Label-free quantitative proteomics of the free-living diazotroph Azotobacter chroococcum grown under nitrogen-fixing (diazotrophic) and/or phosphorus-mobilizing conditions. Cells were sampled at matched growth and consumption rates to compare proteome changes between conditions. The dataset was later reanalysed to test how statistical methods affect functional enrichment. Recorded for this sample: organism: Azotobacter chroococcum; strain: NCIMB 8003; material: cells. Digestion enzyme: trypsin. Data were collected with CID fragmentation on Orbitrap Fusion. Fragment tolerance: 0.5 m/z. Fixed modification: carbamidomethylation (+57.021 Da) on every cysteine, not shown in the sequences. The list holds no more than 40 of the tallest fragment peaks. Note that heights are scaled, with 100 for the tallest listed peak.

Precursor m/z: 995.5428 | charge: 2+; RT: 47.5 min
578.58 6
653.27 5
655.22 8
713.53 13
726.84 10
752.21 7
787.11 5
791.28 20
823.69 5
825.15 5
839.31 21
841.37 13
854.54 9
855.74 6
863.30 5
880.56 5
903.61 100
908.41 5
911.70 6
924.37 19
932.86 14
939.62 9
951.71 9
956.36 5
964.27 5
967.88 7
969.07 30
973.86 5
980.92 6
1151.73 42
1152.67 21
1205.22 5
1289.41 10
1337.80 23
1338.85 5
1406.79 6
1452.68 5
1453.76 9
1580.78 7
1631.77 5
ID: LAPQKDWPVNQPEQLAR
Confidence: almost certain
Modified residues: none
Bonds covered: 8 of 16
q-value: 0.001
Neutral mass: 1989.071 Da
Stretches of unproven order: L1-A2, P3-Q4, P8-N10, P12-Q14, L15-R17
Peak identities:
m/z 903.61: y15(2+)
m/z 1151.73: y10
m/z 1337.80: y11
m/z 1152.67: y10 13C
m/z 839.31: b7
m/z 791.28: y13(2+)
m/z 713.53: y6
m/z 841.37: y7
m/z 726.84: y12(2+)
m/z 1580.78: y13
m/z 1452.68: y12
m/z 1631.77: b14
m/z 653.27: b6
m/z 1338.85: y11 13C